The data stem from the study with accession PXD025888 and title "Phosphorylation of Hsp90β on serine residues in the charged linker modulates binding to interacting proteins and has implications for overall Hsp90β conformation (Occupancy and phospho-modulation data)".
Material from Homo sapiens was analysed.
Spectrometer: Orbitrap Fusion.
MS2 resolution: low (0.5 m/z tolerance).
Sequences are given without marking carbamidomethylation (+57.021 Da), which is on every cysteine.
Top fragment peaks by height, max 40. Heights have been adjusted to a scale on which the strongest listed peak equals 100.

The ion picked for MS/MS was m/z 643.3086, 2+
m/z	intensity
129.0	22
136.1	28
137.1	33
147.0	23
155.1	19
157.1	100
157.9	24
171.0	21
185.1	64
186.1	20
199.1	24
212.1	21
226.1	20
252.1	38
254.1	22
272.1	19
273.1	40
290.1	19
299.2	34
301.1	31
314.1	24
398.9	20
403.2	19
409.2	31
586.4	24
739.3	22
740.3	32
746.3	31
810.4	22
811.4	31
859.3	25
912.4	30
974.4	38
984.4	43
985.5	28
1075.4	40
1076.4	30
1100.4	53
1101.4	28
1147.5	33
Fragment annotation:
* 185.1 = y1
* 299.2 = y2
* 314.1 = y5-H2O(2+)
* 409.2 = b4-H2O
* 746.3 = y6
* 859.3 = y7
* 974.4 = y8
* 1075.4 = y9
* 1076.4 = y9 M+1
Matches: {"LPTDLTACDNR(+10.01)": 0.99}
PTMs: a heavy SILAC label on R11
Molecular formula: C45[13C]6H86N12[15N]4O20S
Calculated mass: 1284.6008 Da
Intensity explained: 26%
Neutral mass: 1284.603 Da
Order not shown by the fragments: L1-P2, T6-D9